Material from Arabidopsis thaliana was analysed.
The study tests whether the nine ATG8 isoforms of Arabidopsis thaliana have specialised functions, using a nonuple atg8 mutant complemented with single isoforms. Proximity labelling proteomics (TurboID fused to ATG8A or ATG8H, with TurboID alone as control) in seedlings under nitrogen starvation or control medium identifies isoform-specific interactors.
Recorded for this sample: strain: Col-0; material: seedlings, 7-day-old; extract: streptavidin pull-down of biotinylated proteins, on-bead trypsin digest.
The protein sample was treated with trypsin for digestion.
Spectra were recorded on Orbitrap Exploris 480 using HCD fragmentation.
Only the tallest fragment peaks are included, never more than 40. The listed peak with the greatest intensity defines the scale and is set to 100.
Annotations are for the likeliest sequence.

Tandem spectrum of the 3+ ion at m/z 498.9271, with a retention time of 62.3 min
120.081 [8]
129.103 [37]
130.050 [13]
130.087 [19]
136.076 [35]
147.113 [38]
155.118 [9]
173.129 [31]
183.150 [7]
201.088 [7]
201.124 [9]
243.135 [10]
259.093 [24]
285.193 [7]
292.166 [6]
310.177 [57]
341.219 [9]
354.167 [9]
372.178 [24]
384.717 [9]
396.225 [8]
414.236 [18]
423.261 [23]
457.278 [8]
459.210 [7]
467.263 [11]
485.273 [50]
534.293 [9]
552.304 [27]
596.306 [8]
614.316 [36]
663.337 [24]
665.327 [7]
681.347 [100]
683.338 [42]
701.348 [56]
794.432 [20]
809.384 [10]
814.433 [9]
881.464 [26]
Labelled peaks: [(147.113, "y1 +K"), (310.177, "y2 +Y"), (423.261, "y3 +L"), (552.304, "y4 +E"), (681.347, "y5 +E"), (794.432, "y6 +I"), (881.464, "y7 +S"), (285.193, "b3 +KGV"), (414.236, "b4 +E"), (485.273, "b5 +A"), (614.316, "b6 +E"), (701.348, "b7 +S"), (814.433, "b8 +I"), (129.103, "y1-H2O"), (130.087, "y1-NH3"), (292.166, "y2-H2O"), (534.293, "y4-H2O"), (663.337, "y5-H2O"), (396.225, "b4-H2O"), (467.263, "b5-H2O"), (596.306, "b6-H2O"), (683.338, "b7-H2O"), (457.278, "a5"), (173.129, "int SI-CO"), (201.088, "int EA"), (201.124, "int SI"), (243.135, "int IE"), (259.093, "int EE"), (354.167, "int IEE-H2O"), (372.178, "int IEE"), (459.210, "int ESIE"), (136.076, "Imm-Y")]
Putative IDs: {"KGVEAESIEELYK": 0.99}
Chemical formula: C66H107N15O24 | Theoretical neutral mass: 1493.7613 Da | Mass error: -1.2 ppm | Bonds covered: 10 of 12